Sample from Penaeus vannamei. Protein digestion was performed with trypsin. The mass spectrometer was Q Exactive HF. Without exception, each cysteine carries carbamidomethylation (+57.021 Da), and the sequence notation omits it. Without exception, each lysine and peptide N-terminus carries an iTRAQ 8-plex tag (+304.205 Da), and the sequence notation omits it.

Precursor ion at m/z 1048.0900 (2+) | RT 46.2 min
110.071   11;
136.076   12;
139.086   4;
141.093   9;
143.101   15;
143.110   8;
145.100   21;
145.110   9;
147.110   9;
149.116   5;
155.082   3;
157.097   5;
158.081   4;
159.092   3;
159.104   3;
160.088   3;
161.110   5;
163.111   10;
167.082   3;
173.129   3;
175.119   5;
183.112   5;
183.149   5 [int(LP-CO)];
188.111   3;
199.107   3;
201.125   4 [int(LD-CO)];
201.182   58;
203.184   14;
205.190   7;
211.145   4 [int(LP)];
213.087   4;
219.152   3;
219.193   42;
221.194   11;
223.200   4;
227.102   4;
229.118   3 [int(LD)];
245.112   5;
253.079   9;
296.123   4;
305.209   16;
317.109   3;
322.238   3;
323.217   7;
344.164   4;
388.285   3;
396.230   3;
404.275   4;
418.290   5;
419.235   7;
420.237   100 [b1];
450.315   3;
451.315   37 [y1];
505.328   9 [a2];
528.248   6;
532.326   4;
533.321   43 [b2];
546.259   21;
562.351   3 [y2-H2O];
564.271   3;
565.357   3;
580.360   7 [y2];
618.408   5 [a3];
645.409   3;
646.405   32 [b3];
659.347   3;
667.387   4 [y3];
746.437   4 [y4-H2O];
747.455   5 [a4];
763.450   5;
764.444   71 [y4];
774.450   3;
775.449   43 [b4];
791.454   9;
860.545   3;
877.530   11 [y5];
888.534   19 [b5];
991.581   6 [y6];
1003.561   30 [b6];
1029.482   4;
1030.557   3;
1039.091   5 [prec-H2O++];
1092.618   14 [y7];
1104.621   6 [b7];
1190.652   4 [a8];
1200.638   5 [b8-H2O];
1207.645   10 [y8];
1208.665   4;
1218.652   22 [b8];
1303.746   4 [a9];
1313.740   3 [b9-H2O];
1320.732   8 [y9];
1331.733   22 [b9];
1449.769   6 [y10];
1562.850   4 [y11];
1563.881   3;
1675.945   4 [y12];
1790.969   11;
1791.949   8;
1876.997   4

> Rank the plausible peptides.
DILELDTNLPSEK
Est. probability: 99%

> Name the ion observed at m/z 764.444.
The signal at m/z 764.444 is annotated y4: the last 4 residues (PSEK), charge 1+.